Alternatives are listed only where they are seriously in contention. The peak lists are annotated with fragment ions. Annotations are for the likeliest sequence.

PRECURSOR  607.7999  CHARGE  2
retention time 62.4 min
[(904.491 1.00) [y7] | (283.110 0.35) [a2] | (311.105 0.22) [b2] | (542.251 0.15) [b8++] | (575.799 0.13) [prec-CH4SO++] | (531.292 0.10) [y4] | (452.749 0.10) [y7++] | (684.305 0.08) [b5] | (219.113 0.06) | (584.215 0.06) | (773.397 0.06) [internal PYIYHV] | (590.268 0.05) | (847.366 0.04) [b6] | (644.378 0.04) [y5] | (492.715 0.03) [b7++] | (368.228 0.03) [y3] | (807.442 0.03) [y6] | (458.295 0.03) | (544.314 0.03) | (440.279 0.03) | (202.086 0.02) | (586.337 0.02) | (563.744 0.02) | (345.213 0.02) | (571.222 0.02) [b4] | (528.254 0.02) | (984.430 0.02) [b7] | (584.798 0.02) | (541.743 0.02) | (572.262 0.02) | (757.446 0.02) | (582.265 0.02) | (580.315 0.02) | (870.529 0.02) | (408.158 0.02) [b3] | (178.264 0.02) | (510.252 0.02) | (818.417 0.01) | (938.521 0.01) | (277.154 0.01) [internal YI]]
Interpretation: M(+15.99)YPYIYHVL
Confidence in the match: 99%
Next best: none
Calculated mass: 1213.5842 Da; Matched intensity: 81%; Backbone bonds with an ion: 7 of 8; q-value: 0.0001; Protein match: Constitutive coactivator of PPAR-gamma-like protein 2 (FAM120C, Q9NX05); Position in protein: 620-628; Measured neutral mass: 1213.585 Da; Order not shown by the fragments: M1-Y2

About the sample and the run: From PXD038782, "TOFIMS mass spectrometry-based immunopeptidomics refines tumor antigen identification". Sample species: Homo sapiens. Sample conditions: extract: HLA ligand immunoaffinity purification; method: Orbitrap Fusion Lumos DDA. The experiment did not involve protease digestion of the sample. The fragmentation method was CID.